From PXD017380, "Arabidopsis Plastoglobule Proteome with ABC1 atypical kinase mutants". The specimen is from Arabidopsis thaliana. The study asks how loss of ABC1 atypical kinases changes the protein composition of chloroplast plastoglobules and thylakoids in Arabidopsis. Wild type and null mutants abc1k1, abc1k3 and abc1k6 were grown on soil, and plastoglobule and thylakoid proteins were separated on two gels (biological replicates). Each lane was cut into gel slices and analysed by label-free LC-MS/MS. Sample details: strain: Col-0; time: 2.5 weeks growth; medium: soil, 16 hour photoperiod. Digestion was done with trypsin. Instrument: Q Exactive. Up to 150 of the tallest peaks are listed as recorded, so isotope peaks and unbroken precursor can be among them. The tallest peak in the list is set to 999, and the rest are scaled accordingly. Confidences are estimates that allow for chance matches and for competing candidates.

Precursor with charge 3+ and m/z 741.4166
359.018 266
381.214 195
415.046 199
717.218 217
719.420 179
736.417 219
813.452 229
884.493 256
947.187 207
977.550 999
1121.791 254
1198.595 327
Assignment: LGM[+15.9949]TPLLAAVYVGALQNIFSK
ID confidence: about even
Measured neutral mass: 2221.228 Da
Marked peaks: 381.214 y3, 977.550 y9, 813.452 b8, 884.493 b9